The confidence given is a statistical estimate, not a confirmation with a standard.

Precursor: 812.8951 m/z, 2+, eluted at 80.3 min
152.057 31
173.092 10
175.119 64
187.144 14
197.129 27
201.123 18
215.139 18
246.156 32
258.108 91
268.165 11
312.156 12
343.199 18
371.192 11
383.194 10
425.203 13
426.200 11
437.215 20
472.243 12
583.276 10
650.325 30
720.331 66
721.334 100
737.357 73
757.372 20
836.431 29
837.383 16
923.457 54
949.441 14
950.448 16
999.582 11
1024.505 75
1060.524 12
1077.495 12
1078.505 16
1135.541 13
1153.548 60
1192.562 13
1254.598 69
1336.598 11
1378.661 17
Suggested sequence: AADLTETSVSGFAEAR, almost certain
Mods: none
Molecular formula: C68H109N19O27
Precursor mass error: +1.0 ppm
Explained intensity: 66%
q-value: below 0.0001
Protein match: Serine protease (SPO2645, Q5LQ51)
Position in protein: 66-81
Protein's organism: Ruegeria pomeroyi
Neutral mass: 1623.776 Da
Annotation:
152.057 31 unassigned
173.092 10 unassigned
175.119 64 y1
187.144 14 int. LT-CO
197.129 27 int. LT-H2O
201.123 18 unassigned
215.139 18 int. LT
246.156 32 y2
258.108 91 b3
268.165 11 unassigned
312.156 12 unassigned
343.199 18 a4
371.192 11 b4
383.194 10 unassigned
425.203 13 unassigned
426.200 11 unassigned
437.215 20 unassigned
472.243 12 b5
583.276 10 b6-H2O
650.325 30 y6
720.331 66 y7-NH3
721.334 100 unassigned
737.357 73 y7
757.372 20 unassigned
836.431 29 y8
837.383 16 unassigned
923.457 54 y9
949.441 14 unassigned
950.448 16 unassigned
999.582 11 unassigned
1024.505 75 y10
1060.524 12 unassigned
1077.495 12 unassigned
1078.505 16 unassigned
1135.541 13 y11-H2O
1153.548 60 y11
1192.562 13 unassigned
1254.598 69 y12
1336.598 11 unassigned
1378.661 17 unassigned

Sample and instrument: The study covers Alteromonas macleodii and Ruegeria pomeroyi DSS-3. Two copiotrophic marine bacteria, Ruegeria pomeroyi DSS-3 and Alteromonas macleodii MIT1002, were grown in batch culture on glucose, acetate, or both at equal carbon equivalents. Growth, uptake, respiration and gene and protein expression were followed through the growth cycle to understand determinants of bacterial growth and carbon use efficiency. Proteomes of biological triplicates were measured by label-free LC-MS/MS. Conditions of this sample: strain: DSS-3; material: cells; medium: glucose + acetate. The protein sample was treated with trypsin for digestion. Analysis was carried out on Orbitrap Fusion.